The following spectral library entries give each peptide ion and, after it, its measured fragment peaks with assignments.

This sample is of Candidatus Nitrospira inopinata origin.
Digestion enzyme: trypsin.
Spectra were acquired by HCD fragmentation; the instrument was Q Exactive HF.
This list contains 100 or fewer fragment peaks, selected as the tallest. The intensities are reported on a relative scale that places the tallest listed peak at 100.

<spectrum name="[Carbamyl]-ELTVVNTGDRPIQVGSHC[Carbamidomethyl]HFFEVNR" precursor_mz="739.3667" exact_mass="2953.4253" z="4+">
<mz>823.735 369.178 790.712 890.440 815.907 856.758 948.471 468.247 811.411 286.140 1108.501 818.063 718.403 664.342 928.135 785.040 387.188 1185.564 752.697 719.015 958.492 623.283 1235.099 388.231 817.732 554.755 872.447 215.140 884.768 661.665 907.967 784.709 210.026 695.310 913.944 991.995 326.172 1128.544 296.198 1078.020 379.235 474.739 517.274 747.365 922.465 666.800 744.844 1389.615 731.392 981.514 884.440 1224.639 850.755 812.058 486.258 308.161 1041.486 298.098 779.367 761.362 1177.055 341.183 456.222 603.311 1245.559 1080.581 402.247 829.896 214.119 787.386 807.395 439.196 744.404 258.146 385.184 879.437 352.151 893.773 214.716 882.441 667.355 267.109 1226.588 289.163 800.355 368.158 552.618 545.798 643.315 761.434 747.024 343.162 1069.504 794.702 1125.563 272.136 847.426 351.167 983.484 558.335</mz>
<intensity>100 58 49 48 43 42 28 28 27 27 20 20 20 19 17 16 15 14 14 11 11 11 11 10 10 10 10 10 9 9 9 8 8 8 7 7 7 7 7 6 6 6 6 6 6 6 6 6 5 5 5 5 5 5 5 4 4 4 4 4 4 4 4 4 4 4 4 4 3 3 3 3 3 3 3 3 3 3 3 3 3 3 3 3 3 3 3 3 3 3 3 3 3 3 3 3 3 3 2 2</intensity>
<ann>"y21³⁺" "b3-H2O" "y20³⁺" "y23³⁺" "" "y22³⁺" "y7" "b4-H2O" "y6" "b2" "y8" "" "" "y5" "y24³⁺" "" "b3" "y20²⁺" "y19³⁺" "y18³⁺" "" "y9²⁺" "y21²⁺" "y3" "" "y8²⁺" "" "int LT" "" "y16³⁺" "" "" "" "y11²⁺" "y15²⁺" "y16²⁺" "" "" "" "y18²⁺" "" "y7²⁺" "y4" "" "" "y10²⁺" "y12²⁺" "y11" "" "" "" "" "" "" "b4" "" "" "int HC[Carbamidomethyl]" "" "" "y20-NH3²⁺" "" "" "" "y9" "" "" "" "int VN" "" "" "" "" "a2" "" "" "" "" "" "" "" "" "y21-NH3²⁺" "y2" "y13-NH3²⁺" "" "" "" "" "" "" "int EVN" "y18-NH3²⁺" "" "" "y2-NH3" "" "" "y16-NH3²⁺" ""</ann>
</spectrum>
Confidence: 85%